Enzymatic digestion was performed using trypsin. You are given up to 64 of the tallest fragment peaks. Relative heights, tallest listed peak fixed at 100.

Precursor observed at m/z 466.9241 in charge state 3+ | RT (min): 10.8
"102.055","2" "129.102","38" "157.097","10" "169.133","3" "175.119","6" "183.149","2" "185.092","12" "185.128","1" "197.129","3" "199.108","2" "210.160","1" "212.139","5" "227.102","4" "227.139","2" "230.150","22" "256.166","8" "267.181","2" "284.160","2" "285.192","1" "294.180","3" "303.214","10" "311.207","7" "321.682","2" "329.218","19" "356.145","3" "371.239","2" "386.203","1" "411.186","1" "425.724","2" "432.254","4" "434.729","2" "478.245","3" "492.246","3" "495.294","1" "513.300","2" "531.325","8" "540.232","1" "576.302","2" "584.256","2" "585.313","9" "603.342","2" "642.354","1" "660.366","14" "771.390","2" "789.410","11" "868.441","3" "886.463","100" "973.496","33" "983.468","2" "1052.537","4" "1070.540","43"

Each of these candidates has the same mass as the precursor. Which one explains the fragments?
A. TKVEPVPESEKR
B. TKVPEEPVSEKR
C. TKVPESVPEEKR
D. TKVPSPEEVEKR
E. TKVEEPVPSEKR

Option: D; peptide: TKVPSPEEVEKR.

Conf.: 0.99
Matched peaks: 175.119 (y1); 303.214 (y2); 432.254 (y3); 531.325 (y4); 660.366 (y5); 789.410 (y6); 886.463 (y7); 973.496 (y8); 1070.540 (y9); 585.313 (y10++); 230.150 (b2); 329.218 (b3); 513.300 (b5); 868.441 (b8); 434.729 (b8++); 642.354 (y5-H2O); 321.682 (y5-H2O++); 386.203 (y6-H2O++); 478.245 (y8-H2O++); 1052.537 (y9-H2O); 576.302 (y10-H2O++); 212.139 (b2-H2O); 311.207 (b3-H2O); 495.294 (b5-H2O); 157.097 (internal PS-CO); 169.133 (internal VP-CO); 185.092 (internal PS); 197.129 (internal VP); 199.108 (internal PE-CO); 227.102 (internal PE); 284.160 (internal VPS); 356.145 (internal PEE); 411.186 (internal PSPE); 540.232 (internal PSPEE); 584.256 (internal PEEVE); 102.055 (E immonium)